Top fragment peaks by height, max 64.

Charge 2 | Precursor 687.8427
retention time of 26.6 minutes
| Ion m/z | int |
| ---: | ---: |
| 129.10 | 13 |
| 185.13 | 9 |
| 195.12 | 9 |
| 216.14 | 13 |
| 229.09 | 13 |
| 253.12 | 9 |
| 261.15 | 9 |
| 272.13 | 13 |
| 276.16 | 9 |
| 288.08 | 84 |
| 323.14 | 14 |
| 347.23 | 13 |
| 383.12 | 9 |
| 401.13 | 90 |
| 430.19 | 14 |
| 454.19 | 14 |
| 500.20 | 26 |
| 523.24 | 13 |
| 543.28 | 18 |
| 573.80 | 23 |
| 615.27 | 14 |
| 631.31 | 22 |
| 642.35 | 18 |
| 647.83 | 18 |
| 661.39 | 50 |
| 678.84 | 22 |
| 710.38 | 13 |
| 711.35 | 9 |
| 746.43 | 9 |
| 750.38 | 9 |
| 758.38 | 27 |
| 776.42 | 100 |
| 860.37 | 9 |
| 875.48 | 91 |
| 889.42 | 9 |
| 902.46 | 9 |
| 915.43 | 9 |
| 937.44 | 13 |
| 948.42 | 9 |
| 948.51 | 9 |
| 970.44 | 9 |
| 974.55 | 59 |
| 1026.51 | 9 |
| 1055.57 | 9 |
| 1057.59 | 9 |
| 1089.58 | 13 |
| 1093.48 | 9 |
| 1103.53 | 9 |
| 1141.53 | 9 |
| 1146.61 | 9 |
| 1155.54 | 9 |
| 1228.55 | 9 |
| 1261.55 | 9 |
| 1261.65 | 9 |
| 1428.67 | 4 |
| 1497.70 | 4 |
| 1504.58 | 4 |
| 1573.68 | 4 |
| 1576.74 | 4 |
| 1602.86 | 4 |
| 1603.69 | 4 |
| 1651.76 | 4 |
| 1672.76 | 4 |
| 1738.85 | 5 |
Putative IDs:
1. [Acetyl]-ADGDVVDGEKLSK | confident, 99%
Theoretical neutral mass: 1373.6674 Da
Share of listed intensity explained: 62%
Backbone bonds with an ion: 10 of 12
Species: Cyprinus carpio
Neutral mass: 1373.671 Da
Residues the ladder does not order: G8-K10
Assigned peaks:
347.23	y3
661.39	y6
776.42	y7
875.48	y8
974.55	y9
1089.58	y10
1146.61	y11
573.80	y11^2
631.31	y12^2
229.09	b2
401.13	b4
500.20	b5
1141.53	b11
1228.55	b12
129.10	y1-H2O
216.14	y2-H2O
383.12	b4-H2O
678.84	parent-H2O^2
288.08	internal DGD
430.19	internal DGEK

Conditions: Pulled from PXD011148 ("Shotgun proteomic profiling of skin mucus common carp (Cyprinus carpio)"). Material from Cyprinus carpio was analysed. The sample: material: skin mucus; treatment: Ichthyophthirius multifiliis exposure by cohabitation; time: 1 day post-exposure; group: exposed 1 day. Peptides were produced with trypsin as the protease. MS instrument: TripleTOF 5600.